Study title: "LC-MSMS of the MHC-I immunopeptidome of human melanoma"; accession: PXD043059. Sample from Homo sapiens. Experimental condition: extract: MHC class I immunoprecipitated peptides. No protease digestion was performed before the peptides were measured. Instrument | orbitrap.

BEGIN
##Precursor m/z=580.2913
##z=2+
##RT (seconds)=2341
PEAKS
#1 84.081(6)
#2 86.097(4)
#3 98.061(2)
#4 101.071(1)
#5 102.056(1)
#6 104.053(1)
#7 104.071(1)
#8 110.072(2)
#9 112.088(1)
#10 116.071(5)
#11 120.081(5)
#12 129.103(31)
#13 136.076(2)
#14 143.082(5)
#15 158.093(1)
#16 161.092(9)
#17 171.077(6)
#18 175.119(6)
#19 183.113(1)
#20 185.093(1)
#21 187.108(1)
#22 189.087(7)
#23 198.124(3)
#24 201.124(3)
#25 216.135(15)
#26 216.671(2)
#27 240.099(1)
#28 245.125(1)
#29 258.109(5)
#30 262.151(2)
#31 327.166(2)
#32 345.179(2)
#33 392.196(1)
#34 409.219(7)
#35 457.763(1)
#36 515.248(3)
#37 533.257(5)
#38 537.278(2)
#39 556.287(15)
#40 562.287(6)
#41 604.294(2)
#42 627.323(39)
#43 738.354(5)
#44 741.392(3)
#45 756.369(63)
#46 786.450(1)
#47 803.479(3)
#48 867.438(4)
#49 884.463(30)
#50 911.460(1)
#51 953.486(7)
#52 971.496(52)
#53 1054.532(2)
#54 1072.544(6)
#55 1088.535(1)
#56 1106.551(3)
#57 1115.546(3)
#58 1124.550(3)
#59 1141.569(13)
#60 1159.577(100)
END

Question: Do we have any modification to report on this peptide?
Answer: Nope.

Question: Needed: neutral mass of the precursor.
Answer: From (m/z − 1.00728) × 2 we get 1158.568 Da.

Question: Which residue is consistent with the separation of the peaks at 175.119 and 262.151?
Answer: The interval measures 87.032 and matches serine (S), residue mass 87.032.

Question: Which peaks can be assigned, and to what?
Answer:
- 175.12: y1 +R
- 262.15: y2 +S
- 409.22: y3 +F
- 556.29: y4 +F
- 627.32: y5 +A
- 756.37: y6 +E
- 884.46: y7 +K
- 971.50: y8 +S
- 1072.54: y9 +T
- 189.09: b2 +ST
- 533.26: b5 +SKE
- 604.29: b6 +A
- 158.09: y1-NH3
- 245.13: y2-NH3
- 392.20: y3-NH3
- 738.35: y6-H2O
- 867.44: y7-NH3
- 953.49: y8-H2O
- 1054.53: y9-H2O
- 171.08: b2-H2O
- 258.11: b3-H2O
- 515.25: b5-H2O
- 161.09: a2
- 1159.58: parent
- 198.12: int(SK-H2O)
- 216.14: int(SK)
- 327.17: int(SKE-H2O)
- 345.18: int(SKE)
- 84.08: imm(K-NH3)
- 102.06: imm(E)
- 112.09: imm(R-NH3)
- 120.08: imm(F)

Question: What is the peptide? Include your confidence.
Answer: STSKEAFFSR - 99%

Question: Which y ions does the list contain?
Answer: y1, y2, y3, y4, y5, y6, y7, y8 and y9.

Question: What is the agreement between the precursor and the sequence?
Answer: Calculated m/z 580.2907 implies an error of +1.0 ppm.

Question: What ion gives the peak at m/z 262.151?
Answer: The annotation at m/z 262.151 is y2, which stands for the last 2 residues (SR), charge 1+.

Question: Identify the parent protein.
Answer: Zinc finger C3HC-type protein 1 (ZC3HC1, Q86WB0), residues 72 to 81.